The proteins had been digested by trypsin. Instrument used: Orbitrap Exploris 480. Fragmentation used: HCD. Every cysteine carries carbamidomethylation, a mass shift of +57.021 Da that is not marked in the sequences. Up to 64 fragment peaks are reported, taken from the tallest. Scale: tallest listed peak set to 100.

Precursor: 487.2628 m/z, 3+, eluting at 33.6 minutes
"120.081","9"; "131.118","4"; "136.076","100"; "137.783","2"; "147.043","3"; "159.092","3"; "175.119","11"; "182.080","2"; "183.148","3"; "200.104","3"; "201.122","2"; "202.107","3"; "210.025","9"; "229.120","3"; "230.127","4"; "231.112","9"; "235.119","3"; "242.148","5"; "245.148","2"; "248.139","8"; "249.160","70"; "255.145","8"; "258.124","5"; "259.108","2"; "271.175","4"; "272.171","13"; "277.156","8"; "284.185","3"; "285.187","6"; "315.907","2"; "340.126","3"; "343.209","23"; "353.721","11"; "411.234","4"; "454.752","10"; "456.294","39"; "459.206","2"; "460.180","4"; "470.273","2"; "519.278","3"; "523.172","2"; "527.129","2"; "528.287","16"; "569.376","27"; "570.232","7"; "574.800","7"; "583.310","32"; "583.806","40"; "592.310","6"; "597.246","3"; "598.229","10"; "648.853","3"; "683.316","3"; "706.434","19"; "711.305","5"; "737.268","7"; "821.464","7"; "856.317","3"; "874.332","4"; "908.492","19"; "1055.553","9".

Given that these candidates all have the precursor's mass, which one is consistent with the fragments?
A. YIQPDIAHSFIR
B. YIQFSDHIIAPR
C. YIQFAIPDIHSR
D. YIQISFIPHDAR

Candidate B, YIQFSDHIIAPR. Matched b and y ions by option: 6 for A, 17 for B, 8 for C and 6 for D.

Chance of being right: 99%
What each peak is:
175.119 → y1
272.171 → y2
343.209 → y3
456.294 → y4
569.376 → y5
285.187 → y5²⁺
706.434 → y6
353.721 → y6²⁺
821.464 → y7
411.234 → y7²⁺
908.492 → y8
454.752 → y8²⁺
1055.553 → y9
528.287 → y9²⁺
592.310 → y10²⁺
648.853 → y11²⁺
277.156 → b2
255.145 → y2-NH3
519.278 → y9-H2O²⁺
583.310 → y10-H2O²⁺
583.806 → y10-NH3²⁺
249.160 → a2
242.148 → int IQ
340.126 → int SDH
120.081 → F immonium
136.076 → Y immonium